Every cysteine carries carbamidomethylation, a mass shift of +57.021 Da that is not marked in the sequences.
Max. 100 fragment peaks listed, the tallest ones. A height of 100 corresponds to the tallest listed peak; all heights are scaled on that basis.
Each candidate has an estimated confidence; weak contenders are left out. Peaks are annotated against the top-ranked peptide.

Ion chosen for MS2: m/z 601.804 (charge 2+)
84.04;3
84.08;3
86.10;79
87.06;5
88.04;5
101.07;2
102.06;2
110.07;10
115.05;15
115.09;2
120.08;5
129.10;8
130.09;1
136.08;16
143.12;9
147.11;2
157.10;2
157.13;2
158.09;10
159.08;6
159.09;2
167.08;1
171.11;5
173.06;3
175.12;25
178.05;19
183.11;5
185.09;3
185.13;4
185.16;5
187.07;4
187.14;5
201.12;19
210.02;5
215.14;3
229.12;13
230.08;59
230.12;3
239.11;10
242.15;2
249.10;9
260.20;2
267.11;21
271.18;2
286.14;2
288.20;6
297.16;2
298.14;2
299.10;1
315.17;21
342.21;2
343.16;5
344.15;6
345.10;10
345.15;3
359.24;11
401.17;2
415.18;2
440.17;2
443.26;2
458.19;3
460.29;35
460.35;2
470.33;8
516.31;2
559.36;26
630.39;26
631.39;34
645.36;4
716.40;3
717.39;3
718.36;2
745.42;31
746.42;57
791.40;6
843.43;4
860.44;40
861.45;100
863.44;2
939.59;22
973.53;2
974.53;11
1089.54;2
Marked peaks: y1 = 175.12, y2 = 288.20, y3 = 359.24, y4 = 460.29, y5 = 559.36, y6 = 630.39, y7 = 745.42, y8 = 860.44, y9 = 973.53, b2 = 115.05, b3 = 230.08, b4 = 343.16, b5 = 458.19, y1-NH3 = 158.09, y2-NH3 = 271.18, y3-NH3 = 342.21, y4-NH3 = 443.26, b5-H2O = 440.17, a2 = 87.06, a4 = 315.17, AV-CO internal = 143.12, AL-CO internal = 157.13, DA-CO internal = 159.08, AV internal = 171.11, GD internal = 173.06, VT-H2O internal = 183.11, AL internal = 185.13, DA internal = 187.07, VT internal = 201.12, DL internal = 229.12, GDL internal = 286.14, GDLD internal = 401.17, LDDA internal = 415.18, Imm-L/I = 86.10, Imm-D = 88.04
Match: GGDLDDAVTALR, 0.99
Modified residues: none | Elemental formula: C49H83N15O20 | Theoretical neutral mass: 1201.5939 Da | Bonds covered: 10 of 11 | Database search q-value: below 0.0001 | Organism: Amycolatopsis mediterranei | Observed mass: 1201.593 Da | Stretches of unproven order: none

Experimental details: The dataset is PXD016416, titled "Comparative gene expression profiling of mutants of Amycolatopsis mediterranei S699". The sample was taken from Amycolatopsis mediterranei S699. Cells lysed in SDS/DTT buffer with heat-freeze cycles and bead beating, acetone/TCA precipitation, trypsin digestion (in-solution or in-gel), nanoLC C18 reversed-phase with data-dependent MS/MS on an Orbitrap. Sample details: material: cells. The protein sample was treated with trypsin for digestion. Recorded on Q Exactive.